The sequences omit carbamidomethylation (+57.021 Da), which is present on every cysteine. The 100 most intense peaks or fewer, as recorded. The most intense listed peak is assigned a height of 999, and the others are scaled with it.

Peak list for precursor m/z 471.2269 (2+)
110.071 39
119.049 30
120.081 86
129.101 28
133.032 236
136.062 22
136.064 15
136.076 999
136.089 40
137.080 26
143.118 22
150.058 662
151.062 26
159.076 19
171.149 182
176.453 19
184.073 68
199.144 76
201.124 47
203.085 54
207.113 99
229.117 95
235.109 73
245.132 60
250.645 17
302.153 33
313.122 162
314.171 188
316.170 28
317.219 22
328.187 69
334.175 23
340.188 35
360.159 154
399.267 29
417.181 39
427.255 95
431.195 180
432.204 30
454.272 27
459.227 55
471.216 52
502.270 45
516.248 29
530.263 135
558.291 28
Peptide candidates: {"VVDLMAYM": "99%"}
Mods: none; Formula: C42H68N8O12S2; Monoisotopic mass: 940.4398 Da; Matched intensity: 75%; Cleavages seen: 6 of 7; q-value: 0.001; Measured neutral mass: 940.439 Da; Peptide ends: one end was not made by the enzyme; Order not shown by the fragments: none
Interpreted peaks: 136.076 (Y immonium), 137.080 (Y immonium M+1), 150.058 (y1), 151.062 (y1 M+1), 171.149 (a2), 199.144 (b2), 201.124 (int. DL-CO), 203.085 (int. MA), 207.113 (int. AY-CO), 229.117 (int. DL), 235.109 (int. AY), 245.132 (int. LM), 313.122 (y2), 314.171 (b3), 316.170 (int. LMA), 328.187 (int. VDL), 360.159 (int. DLM), 427.255 (b4), 431.195 (int. DLMA), 459.227 (int. VDLM), 558.291 (b5)

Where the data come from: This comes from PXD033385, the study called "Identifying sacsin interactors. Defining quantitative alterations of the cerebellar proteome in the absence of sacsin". Species listed for the study: Homo sapiens and Mus musculus. The study asks what sacsin, the protein lost in the neurodegenerative ataxia ARSACS, does in neurons. Endogenous sacsin was immunoprecipitated from SH-SY5Y cells differentiated into neurons, with SACS knockout cells as the negative control, to find its interactors. Label-free proteomics compared cerebella of 5-month-old Sacs knockout and wild-type mice (3 each, each injected twice). Experimental condition: strain: C57BL/6; material: cerebellum; genotype: Sacs knockout; extract: whole tissue lysate (8 M urea); method: Orbitrap Exploris 480. Peptides were generated by digestion with trypsin. Fragment ions were generated by HCD.